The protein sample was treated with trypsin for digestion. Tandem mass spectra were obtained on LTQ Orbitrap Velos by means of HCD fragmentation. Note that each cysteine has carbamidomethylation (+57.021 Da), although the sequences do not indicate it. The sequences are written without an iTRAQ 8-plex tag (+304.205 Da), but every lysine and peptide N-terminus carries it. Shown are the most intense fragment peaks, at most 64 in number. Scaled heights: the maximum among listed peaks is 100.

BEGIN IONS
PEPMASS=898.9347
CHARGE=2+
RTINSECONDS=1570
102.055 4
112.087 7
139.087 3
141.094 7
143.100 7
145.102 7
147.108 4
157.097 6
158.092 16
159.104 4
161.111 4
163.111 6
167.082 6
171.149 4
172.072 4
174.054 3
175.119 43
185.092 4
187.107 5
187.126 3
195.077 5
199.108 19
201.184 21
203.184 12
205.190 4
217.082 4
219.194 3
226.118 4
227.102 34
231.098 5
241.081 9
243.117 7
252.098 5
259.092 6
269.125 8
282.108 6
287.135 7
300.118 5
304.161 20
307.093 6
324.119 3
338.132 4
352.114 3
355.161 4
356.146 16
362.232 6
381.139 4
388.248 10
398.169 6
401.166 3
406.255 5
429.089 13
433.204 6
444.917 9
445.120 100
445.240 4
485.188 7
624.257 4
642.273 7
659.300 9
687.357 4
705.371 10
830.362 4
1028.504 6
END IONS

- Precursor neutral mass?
  The neutral mass is 1795.855 Da, from (m/z − 1.00728) × 2.

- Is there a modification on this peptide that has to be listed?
  Yes, modified as follows: oxidation on M2.

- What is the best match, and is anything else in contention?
  TM(ox)TDVVGNPEEER
Match confidence: 99%

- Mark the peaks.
  immonium E = 102.055, immonium R-NH3 = 112.087, y1-NH3 = 158.092, y1 = 175.119, internal GNP = 269.125, y2-NH3 = 287.135, y2 = 304.161, internal PEE-H2O = 338.132, internal PEE = 356.146, internal GNPE = 398.169, y3 = 433.204, internal PEEE = 485.188, y5-NH3 = 642.273, y5 = 659.300, b4-CH4SO = 705.371, y7 = 830.362, y9 = 1028.504

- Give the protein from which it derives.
  SWI/SNF related, matrix associated, actin dependent regulator of chromatin, subfamily d, member 1 (Smarcd1, D3ZBS9, Rattus norvegicus), residues 540 to 552.

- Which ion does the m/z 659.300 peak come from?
  Ion: y5. m/z: 659.300. Corresponds to the last 5 residues (PEEER), charge 1+.

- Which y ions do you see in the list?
  y1, y2, y3, y5, y7 and y9.